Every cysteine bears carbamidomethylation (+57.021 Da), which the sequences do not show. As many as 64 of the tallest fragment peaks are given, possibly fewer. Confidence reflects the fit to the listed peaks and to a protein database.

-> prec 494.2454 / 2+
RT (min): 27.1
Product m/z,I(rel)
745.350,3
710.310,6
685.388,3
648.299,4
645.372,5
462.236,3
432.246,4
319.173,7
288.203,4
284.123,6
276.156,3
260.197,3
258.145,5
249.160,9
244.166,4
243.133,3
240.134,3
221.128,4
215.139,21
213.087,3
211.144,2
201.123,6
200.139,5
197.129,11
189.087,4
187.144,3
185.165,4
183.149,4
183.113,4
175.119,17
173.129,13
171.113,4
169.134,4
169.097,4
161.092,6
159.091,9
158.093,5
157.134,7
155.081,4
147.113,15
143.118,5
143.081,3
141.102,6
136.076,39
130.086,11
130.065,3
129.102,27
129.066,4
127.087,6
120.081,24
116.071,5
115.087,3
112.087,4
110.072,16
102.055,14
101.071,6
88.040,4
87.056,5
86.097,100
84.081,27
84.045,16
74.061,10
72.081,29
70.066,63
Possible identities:
1) ELPADWEK (prob. 90%)
Modified residues: none
Monoisotopic mass: 986.4709 Da
Cleavages seen: 5 of 7
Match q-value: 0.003
Order not shown by the fragments: E1-L2, A4-D5
Annotation: 147.113: y_1 +K, 276.156: y_2 +E, 462.236: y_3 +W, 648.299: y_5 +AD, 745.350: y_6 +P, 243.133: b_2 +EL, 129.102: y_1-18, 130.086: y_1-17, 258.145: y_2-18, 102.055: a_1, 215.139: a_2, 284.123: int. PAD, 70.066: imm P, 84.045: imm E-18, 84.081: imm K-17, 86.097: imm L/I, 88.040: imm D, 159.091: imm W

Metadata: The sample was digested using trypsin. Which fragmentation method? HCD.